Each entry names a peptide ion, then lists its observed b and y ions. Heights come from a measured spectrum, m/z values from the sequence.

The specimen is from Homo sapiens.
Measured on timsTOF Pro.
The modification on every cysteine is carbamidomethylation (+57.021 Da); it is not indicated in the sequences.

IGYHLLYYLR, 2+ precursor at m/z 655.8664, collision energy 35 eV
727.414; 100 <y5>
614.330; 95 <y4>
840.498; 92 <y6>
1140.620; 92 <y8>
471.235; 82 <b4>
584.319; 77 <b5>
288.203; 76 <y2>
977.557; 62 <y7>
451.266; 55 <y3>
860.466; 48 <b7>
697.403; 35 <b6>
1197.641; 11 <y9>

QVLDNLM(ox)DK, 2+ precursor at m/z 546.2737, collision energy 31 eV
262.140; 100 <y2>
864.413; 100 <y7>
456.245; 91 <b4>
636.302; 88 <y5>
409.175; 86 <y3>
751.329; 84 <y6>
522.259; 58 <y4>

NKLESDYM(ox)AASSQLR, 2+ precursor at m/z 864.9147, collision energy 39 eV
485.272; 100 <b4>
590.326; 75 <y5>
687.331; 72 <b6>
243.145; 61 <b2>
661.363; 55 <y6>
1226.536; 52 <b11>
356.229; 48 <b3>
1068.467; 45 <b9>
732.400; 43 <y7>
1139.504; 43 <b10>
1554.710; 39 <b14>
1373.600; 34 <y12>
1441.626; 30 <b13>
503.294; 25 <y4>
879.435; 25 <y8>
572.304; 24 <b5>
850.394; 23 <b7>
1042.499; 21 <y9>
1157.526; 20 <y10>
997.430; 19 <b8>
416.262; 18 <y3>
1244.558; 18 <y11>